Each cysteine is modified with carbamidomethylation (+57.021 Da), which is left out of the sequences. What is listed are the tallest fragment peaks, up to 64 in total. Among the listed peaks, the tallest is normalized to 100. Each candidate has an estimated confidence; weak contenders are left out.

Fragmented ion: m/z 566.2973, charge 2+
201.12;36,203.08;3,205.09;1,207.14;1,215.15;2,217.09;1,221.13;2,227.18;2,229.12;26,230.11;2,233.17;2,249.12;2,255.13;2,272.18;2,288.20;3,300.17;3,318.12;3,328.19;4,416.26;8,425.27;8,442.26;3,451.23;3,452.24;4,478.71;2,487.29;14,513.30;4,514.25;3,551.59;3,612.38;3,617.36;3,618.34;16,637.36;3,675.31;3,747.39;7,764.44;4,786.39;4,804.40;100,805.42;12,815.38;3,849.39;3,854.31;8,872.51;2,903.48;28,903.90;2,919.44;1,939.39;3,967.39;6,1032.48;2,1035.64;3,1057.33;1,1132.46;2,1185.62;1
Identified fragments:
y2	288.20
y4	416.26
y5	487.29
y6	618.34
y7	747.39
y8	804.40
y9	903.48
y9²⁺	452.24
b2	229.12
b3	328.19
b5	514.25
y8-H2O	786.39
a2	201.12
MA internal	203.08
ID: DLVGEMAGALR, probability 99%
Mods: none | Molecular formula: C47H82N14O16S | Precursor error: +4.1 ppm | Backbone bonds with an ion: 7 of 10 | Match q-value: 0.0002 | Measured neutral mass: 1130.580 Da

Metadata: Species of origin: Oncorhynchus mykiss. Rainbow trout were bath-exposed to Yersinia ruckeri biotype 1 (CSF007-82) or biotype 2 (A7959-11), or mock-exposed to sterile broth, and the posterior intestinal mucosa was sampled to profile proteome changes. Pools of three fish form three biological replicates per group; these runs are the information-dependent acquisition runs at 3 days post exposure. Sample conditions: material: posterior intestinal mucosa; treatment: Yersinia ruckeri biotype 2 (A7959-11) bath exposure; time: 3 days post exposure; extract: FASP tryptic digest. Peptides were produced with trypsin as the protease. MS used: TripleTOF 5600.